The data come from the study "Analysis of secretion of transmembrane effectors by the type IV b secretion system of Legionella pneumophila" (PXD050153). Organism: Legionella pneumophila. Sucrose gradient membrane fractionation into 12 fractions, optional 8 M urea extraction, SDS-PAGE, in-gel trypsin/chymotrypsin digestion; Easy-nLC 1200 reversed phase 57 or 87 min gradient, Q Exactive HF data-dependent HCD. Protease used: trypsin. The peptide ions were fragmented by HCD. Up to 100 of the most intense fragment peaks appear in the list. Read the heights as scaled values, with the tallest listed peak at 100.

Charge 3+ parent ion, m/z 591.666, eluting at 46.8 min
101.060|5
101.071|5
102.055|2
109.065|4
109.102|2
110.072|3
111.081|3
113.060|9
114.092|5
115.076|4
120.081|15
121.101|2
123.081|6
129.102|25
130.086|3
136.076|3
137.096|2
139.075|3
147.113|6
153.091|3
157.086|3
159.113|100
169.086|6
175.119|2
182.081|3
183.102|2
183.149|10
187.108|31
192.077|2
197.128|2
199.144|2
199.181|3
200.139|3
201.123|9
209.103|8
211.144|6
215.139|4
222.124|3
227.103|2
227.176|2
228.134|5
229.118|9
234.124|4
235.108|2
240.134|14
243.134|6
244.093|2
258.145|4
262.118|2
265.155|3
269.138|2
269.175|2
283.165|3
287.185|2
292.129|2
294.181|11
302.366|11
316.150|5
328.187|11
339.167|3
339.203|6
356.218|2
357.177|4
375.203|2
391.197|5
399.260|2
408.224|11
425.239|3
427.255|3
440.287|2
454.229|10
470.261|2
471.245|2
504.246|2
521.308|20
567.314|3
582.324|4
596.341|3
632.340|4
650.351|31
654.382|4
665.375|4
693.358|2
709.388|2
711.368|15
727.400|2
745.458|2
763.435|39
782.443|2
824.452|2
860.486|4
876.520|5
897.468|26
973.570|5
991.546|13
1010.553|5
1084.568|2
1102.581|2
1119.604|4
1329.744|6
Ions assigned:
101.071  imm Q
102.055  imm E
120.081  imm F
129.102  y1-H2O
130.086  y1-NH3
147.113  y1
159.113  a2
183.149  int. PI-CO
187.108  b2
199.181  int. LL-CO
200.139  int. LN-CO
201.123  int. VE-CO
211.144  int. PI
215.139  int. LE-CO
227.176  int. LL
228.134  int. LN
229.118  int. VE
234.124  int. NF-CO
240.134  int. EK-H2O
243.134  int. LE
244.093  int. QD
258.145  int. EK
262.118  int. NF
294.181  y2
316.150  b3
339.203  int. PIQ
356.218  int. LLE
357.177  int. IQD
375.203  int. LNF
391.197  y3-NH3
408.224  y3
454.229  int. PIQD
470.261  int. IQDL
471.245  int. DLLE
504.246  int. ELNF
521.308  y4
567.314  int. PIQDL
632.340  y5-H2O
650.351  y5
654.382  b6
665.375  y11^2+
763.435  y6
782.443  b7
876.520  y7
897.468  b8
991.546  y8
1010.553  b9
1102.581  y9-NH3
1119.604  y9
1329.744  y11
Peptide: SVEKPIQDLLELNFK
Chance of being right: 99%
Chemical formula: C81H133N19O25; Explained intensity: 73%; Cleavages seen: 12 of 14; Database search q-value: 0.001; Source protein: Uncharacterized protein (JBJ86_15540, A0AAN5T2N2); Residues: 24-38; Precursor neutral mass: 1771.976 Da